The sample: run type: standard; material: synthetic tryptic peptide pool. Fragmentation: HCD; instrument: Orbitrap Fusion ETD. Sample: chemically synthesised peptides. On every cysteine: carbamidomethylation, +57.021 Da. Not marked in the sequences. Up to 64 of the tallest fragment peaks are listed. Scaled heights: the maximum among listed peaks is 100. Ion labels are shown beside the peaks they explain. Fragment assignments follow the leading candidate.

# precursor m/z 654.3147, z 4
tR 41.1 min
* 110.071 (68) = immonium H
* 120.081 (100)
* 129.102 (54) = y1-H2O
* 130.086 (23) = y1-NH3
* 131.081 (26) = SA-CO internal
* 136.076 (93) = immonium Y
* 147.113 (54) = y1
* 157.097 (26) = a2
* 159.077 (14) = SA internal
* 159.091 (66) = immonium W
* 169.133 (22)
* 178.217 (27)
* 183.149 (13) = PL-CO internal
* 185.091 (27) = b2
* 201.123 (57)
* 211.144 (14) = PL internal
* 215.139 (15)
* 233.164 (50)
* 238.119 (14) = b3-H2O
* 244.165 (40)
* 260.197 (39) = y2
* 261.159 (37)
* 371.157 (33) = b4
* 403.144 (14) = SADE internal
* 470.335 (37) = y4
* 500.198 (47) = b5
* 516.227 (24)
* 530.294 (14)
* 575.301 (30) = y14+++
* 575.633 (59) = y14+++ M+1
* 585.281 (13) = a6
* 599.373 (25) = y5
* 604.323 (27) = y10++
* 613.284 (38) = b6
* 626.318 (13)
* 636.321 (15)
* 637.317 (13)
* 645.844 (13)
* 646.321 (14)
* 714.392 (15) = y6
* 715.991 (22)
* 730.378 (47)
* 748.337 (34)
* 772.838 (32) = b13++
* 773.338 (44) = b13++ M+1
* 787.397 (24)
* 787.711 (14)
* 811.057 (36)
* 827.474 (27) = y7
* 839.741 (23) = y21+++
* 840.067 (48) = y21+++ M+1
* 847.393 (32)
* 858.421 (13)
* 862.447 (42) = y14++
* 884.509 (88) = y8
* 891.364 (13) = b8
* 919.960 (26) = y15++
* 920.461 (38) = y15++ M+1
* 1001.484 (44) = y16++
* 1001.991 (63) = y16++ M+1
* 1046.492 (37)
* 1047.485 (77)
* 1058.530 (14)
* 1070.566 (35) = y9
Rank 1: PSADEIYDCKVEHWGLDEPLLK
Assignment confidence: 0.99
PTMs: only the fixed ones | Chemical formula: C117H176N28O38S | Mass error: -4.7 ppm | Intensity explained: 63% | Neutral mass: 2613.230 Da | Termini: one end was not made by the enzyme | Residues the ladder does not order: A3-D4, C9-E12, P19-L20